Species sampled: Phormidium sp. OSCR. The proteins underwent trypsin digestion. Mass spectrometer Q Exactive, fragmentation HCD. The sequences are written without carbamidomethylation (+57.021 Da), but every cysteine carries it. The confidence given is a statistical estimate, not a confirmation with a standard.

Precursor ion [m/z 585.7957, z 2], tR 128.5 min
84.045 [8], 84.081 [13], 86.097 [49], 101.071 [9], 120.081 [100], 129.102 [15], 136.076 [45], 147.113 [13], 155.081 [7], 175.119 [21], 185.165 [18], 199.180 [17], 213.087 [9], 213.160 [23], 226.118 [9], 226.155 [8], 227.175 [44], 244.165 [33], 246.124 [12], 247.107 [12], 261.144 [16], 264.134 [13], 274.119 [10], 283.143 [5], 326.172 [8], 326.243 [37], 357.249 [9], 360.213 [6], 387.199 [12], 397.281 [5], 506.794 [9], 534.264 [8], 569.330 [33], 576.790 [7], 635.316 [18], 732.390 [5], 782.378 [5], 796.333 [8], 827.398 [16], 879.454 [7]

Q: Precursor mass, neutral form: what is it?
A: 1169.577 Da, which is the difference m/z − 1.00728 multiplied by 2.

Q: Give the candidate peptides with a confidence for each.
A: QYFYPDLPK, firm, 99%

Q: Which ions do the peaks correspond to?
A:
immonium Q-NH3: 84.045
immonium K-NH3: 84.081
immonium L/I: 86.097
a1: 101.071
immonium F: 120.081
y1-H2O: 129.102
immonium Y: 136.076
y1: 147.113
PD internal: 213.087
y2-H2O: 226.155
y2: 244.165
a2: 264.134
b2-H2O: 274.119
PDL internal: 326.172
y3: 357.249
y5: 569.330
prec-H2O++: 576.790
y6: 732.390
b6-H2O: 796.333
y7: 879.454

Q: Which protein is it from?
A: Aspartyl/glutamyl-tRNA(Asn/Gln) amidotransferase subunit B (gatB, K9VEN1, Phormidium nigroviride), residues 88 to 96 (not unique: other genes encoding it, 1).

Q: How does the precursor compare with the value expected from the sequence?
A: The error is +1.0 ppm, given a calculated m/z of 585.7951.